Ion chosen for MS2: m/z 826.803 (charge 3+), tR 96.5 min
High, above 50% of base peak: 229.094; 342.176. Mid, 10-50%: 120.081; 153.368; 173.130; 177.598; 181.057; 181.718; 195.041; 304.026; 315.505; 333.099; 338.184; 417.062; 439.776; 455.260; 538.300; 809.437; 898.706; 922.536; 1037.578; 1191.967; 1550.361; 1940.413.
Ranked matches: {"NNLLVSSLSTVSLIDISLASIYR": "very likely"}
Monoisotopic mass: 2477.3741 Da
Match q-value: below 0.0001
From protein: Tetratricopeptide repeat protein (FUT82_11740, A0A0B7H223)
Residues: 342-364
Observed mass: 2477.387 Da
Annotated peaks: {"338.184": "y2+", "538.300": "y4+", "809.437": "y7+", "922.536": "y8+", "1037.578": "y9+", "229.094": "b2+", "342.176": "b3+", "455.260": "b4+"}

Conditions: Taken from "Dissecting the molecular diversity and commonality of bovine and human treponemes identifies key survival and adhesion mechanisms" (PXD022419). Sample details: material: cell pellet. Peptides were produced with trypsin as the protease. Spectrometer: Q Exactive.